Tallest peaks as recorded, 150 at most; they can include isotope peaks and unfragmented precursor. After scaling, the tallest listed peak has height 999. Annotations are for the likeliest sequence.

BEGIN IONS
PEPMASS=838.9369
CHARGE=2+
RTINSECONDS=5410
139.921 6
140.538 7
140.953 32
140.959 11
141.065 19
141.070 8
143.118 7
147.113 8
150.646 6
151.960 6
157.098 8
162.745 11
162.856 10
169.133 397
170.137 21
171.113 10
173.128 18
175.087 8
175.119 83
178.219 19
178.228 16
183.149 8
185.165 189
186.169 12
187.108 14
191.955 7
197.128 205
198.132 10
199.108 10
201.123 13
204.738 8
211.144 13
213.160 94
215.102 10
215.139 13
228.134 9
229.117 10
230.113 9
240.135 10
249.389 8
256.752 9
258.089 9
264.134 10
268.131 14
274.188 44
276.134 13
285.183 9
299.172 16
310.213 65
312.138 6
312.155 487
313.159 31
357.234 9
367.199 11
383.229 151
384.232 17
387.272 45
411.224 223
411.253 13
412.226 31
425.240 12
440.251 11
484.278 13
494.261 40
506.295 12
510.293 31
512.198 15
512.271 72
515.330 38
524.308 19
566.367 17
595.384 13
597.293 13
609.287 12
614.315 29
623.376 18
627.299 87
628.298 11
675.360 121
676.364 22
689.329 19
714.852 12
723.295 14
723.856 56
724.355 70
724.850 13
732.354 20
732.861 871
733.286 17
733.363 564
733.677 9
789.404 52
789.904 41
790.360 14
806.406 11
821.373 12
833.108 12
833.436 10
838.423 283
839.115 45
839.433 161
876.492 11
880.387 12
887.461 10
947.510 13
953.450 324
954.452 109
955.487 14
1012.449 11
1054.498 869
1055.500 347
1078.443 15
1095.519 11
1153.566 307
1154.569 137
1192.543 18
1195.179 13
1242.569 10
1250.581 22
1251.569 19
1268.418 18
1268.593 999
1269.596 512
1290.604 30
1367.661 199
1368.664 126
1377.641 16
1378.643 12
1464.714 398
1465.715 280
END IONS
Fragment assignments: 169.133 is int PV-28 | 170.137 is int PV-28 isotope | 173.128 is int VT-28 | 175.119 is y(1) | 183.149 is int LP-28 | 185.165 is a(2) | 186.169 is a(2) isotope | 187.108 is int VN(+0.98)-28 | 197.128 is int PV | 198.132 is int PV isotope | 201.123 is int VT | 211.144 is int LP | 213.160 is b(2) | 215.102 is int VN(+0.98) | 274.188 is y(2) | 310.213 is b(3) | 312.155 is int PVN(+0.98) | 313.159 is int PVN(+0.98) isotope | 387.272 is y(3) | 411.224 is int PVN(+0.98)V | 412.226 is int PVN(+0.98)V isotope | 425.240 is int LPVN(+0.98) | 506.295 is b(5)-18 | 512.271 is int PVN(+0.98)VT | 515.330 is y(4) | 524.308 is b(5) | 595.384 is a(6) | 623.376 is b(6) | 627.299 is int PVN(+0.98)VTD | 628.298 is int PVN(+0.98)VTD isotope | 675.360 is y(5) | 676.364 is y(5) isotope | 723.856 is y(12)-18^2+ | 724.355 is y(12)-17^2+ | 724.850 is y(12)-17^2+ isotope | 732.861 is y(12)^2+ | 733.363 is y(12)^2+ isotope | 789.404 is y(13)^2+ | 789.904 is y(13)^2+ isotope | 953.450 is y(7) | 954.452 is y(7) isotope | 1054.498 is y(8) | 1055.500 is y(8) isotope | 1153.566 is y(9) | 1154.569 is y(9) isotope | 1250.581 is y(10)-18 | 1268.593 is y(10) | 1269.596 is y(10) isotope | 1290.604 is b(11) | 1367.661 is y(11) | 1368.664 is y(11) isotope | 1464.714 is y(12) | 1465.715 is y(12) isotope
Best match: VLPVN(+0.98)VTDYC(+57.02)QLVR (high)
Mods: deamidation on N5 and carbamidomethylation on C10
Molecular formula: C74H121N19O23S
Precursor mass error: -0.7 ppm
Observed mass: 1675.859 Da

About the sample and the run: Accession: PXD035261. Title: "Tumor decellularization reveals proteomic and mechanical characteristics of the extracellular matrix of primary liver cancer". The sample was sourced from Homo sapiens. Protease: trypsin. Measured on Orbitrap Fusion Lumos (HCD).